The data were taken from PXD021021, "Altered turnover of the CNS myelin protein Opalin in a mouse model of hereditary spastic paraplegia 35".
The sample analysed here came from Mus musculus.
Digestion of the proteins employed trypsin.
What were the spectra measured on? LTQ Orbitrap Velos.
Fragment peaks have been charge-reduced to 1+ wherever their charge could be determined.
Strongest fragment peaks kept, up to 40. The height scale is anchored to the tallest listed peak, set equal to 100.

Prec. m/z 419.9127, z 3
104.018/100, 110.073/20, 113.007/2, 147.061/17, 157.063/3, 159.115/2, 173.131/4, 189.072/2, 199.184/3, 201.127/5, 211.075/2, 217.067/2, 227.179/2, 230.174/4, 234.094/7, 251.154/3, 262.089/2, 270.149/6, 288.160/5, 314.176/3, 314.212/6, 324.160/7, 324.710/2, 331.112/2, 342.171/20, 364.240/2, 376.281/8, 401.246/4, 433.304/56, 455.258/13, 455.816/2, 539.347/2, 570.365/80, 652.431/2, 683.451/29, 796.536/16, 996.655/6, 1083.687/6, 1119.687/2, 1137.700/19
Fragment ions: 376.28 y(1) | 433.30 y(2) | 570.37 y(3) | 683.45 y(4) | 796.54 y(5) | 996.66 y(7) | 1083.69 y(8) | 262.09 b(2) | 331.11 b(3)-H2O | 147.06 a(1) | 234.09 a(2) | 173.13 int SI-CO | 199.18 int IL-CO | 201.13 int SI | 227.18 int IL | 251.15 int LH | 270.15 int SSI-H2O | 288.16 int SSI | 314.21 int SIL | 364.24 int LLH | 401.25 int SSIL | 110.07 immonium H | 230.17 whole tag
Candidate: C[+71.0371]SSILLHGK[+229.1629]
Assignment confidence: 0.99
Modifications: propionamide on C1 and a TMT 6/10/11-plex tag on K9
Chemical formula: C52[13C]4H97N14[15N]O15S
Precursor mass error: +3.9 ppm
Explained intensity: 61%
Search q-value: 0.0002